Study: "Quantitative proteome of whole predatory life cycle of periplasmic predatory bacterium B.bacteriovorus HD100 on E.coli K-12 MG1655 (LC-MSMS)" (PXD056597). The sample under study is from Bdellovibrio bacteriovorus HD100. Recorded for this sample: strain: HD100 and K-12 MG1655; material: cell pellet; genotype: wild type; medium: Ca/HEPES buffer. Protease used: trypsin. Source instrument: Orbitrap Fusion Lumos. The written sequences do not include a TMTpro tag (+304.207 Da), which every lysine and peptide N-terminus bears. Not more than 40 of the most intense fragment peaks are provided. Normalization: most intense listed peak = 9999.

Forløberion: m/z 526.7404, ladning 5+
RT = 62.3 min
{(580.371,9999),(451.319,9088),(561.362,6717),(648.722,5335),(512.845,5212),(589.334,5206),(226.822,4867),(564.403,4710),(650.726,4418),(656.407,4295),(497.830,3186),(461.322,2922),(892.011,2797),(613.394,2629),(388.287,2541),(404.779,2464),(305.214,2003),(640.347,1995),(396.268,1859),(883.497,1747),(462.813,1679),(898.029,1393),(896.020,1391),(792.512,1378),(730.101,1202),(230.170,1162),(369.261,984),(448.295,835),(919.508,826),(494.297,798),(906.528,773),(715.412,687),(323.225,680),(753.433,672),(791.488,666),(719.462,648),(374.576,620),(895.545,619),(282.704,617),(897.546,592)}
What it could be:
- KAIEAAGGKVEVIK (very high, 99%)
Mods: only the fixed ones; Error: -1.1 ppm; Protein: Large ribosomal subunit protein uL15 (rplO, Q6MJ31); Location: 132-145; Order not shown by the fragments: E4-A5, G7-K9
Ions assigned:
mz,ion
282.70,y2 2+
305.21,tag ion
369.26,b1 2+
396.27,b2-NH3 2+
404.78,b2 2+
451.32,y1
461.32,b3 2+
561.36,b5 2+
564.40,y2
580.37,b9 3+
613.39,b10 3+
656.41,b11 3+
719.46,y8 2+
792.51,y4